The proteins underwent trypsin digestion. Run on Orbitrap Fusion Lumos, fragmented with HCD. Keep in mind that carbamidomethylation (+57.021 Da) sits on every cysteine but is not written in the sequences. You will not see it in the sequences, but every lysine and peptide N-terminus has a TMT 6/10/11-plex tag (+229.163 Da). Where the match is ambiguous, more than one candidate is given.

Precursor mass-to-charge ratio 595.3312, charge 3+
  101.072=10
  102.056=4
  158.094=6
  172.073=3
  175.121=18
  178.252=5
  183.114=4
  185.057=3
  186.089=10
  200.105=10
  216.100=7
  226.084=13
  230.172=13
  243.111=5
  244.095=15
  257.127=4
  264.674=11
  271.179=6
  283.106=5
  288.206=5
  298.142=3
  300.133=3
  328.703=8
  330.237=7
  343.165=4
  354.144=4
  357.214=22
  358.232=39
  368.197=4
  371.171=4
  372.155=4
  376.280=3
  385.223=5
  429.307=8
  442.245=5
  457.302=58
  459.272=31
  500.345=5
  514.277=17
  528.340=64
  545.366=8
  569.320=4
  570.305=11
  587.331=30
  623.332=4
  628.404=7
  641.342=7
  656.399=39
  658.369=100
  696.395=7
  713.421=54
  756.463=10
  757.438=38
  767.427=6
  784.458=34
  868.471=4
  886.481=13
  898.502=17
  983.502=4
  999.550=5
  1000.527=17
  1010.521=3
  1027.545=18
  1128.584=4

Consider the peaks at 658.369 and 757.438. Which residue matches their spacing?
For a gap of 99.069, the match is valine (V), with residue mass 99.068.

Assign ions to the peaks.
175.121 → y1 +R
288.206 → y2 +L
459.272 → y4 +GN
587.331 → y5 +Q
658.369 → y6 +A
757.438 → y7 +V
886.481 → y8 +E
1000.527 → y9 +N
1128.584 → y11 +GA
358.232 → b1 +Q
457.302 → b2 +V
528.340 → b3 +A
656.399 → b4 +Q
713.421 → b5 +G
784.458 → b6 +A
898.502 → b7 +N
1027.545 → b8 +E
158.094 → y1-NH3
271.179 → y2-NH3
385.223 → y3-NH3
442.245 → y4-NH3
570.305 → y5-NH3
641.342 → y6-NH3
868.471 → y8-H2O
983.502 → y9-NH3
696.395 → b5-NH3
767.427 → b6-NH3
1010.521 → b8-NH3
330.237 → a1
429.307 → a2
500.345 → a3
628.404 → a4
756.463 → a6
999.550 → a8
172.073 → internal GN
186.089 → internal QG
200.105 → internal AQ
216.100 → internal NE-CO
226.084 → internal NE-H2O
243.111 → internal GAN
244.095 → internal NE
257.127 → internal AQG
300.133 → internal QGN
343.165 → internal NEV
371.171 → internal QGAN
372.155 → internal GANE
101.072 → imm Q
102.056 → imm E
230.172 → tag ion

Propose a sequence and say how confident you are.
QVAQGANEVAQGNLR (almost certain, 99%)

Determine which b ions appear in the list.
b1, b2, b3, b4, b5, b6, b7 and b8.

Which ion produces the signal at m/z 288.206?
m/z 288.206: y2, the last 2 residues (LR), charge 1+.

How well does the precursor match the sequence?
The theoretical value, m/z 595.3253, yields a relative error of +10.0 ppm.